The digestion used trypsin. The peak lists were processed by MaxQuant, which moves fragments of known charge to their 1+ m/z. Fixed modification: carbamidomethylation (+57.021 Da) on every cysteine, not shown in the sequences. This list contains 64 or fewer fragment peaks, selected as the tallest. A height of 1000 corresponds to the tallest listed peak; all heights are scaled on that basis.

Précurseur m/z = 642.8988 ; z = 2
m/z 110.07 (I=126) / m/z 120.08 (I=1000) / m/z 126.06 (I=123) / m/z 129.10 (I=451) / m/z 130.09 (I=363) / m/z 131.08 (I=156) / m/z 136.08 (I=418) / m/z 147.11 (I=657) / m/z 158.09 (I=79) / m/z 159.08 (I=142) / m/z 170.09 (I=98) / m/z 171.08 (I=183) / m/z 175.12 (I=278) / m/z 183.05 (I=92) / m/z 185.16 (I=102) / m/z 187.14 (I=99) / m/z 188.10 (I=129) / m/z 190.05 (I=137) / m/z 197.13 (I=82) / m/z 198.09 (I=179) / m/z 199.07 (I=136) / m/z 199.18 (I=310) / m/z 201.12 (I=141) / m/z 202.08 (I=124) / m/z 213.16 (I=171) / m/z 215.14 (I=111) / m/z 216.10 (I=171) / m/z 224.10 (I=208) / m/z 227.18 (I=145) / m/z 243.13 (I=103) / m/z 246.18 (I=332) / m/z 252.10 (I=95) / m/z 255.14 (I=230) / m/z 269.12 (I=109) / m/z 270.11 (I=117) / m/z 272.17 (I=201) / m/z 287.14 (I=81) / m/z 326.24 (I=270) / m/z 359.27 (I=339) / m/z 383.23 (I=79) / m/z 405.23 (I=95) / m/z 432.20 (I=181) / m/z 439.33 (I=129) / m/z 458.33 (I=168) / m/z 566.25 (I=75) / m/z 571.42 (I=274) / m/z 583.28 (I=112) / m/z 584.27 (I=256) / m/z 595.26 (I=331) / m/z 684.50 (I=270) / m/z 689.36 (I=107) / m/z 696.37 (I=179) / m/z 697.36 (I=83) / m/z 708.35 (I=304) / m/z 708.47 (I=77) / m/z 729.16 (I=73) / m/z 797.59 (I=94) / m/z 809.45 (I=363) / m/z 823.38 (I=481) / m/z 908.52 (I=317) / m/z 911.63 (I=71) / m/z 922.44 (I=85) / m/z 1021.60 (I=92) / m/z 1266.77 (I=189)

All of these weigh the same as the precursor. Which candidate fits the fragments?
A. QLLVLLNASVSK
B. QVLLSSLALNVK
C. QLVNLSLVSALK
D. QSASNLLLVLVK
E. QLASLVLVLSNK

D: QSASNLLLVLVK. Count the b and y ions that match: 1 for A, 2 for B, 1 for C, 10 for D and 1 for E.

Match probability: 99%
Explained peaks: y1-H2O 129.10, y1-NH3 130.09, y1 147.11, a2 188.10, b2-H2O 198.09, b2-NH3 199.07, b2 216.10, y2 246.18, b3-H2O 269.12, b3-NH3 270.11, b3 287.14, internal LLV 326.24, y3 359.27, internal LLLV 439.33, y4 458.33, y5 571.42, b6-H2O 583.28, b6-NH3 584.27, y6 684.50, b7-H2O 696.37, b7-NH3 697.36, y7 797.59, b8-H2O 809.45, b9-H2O 908.52, y8 911.63, b10-H2O 1021.60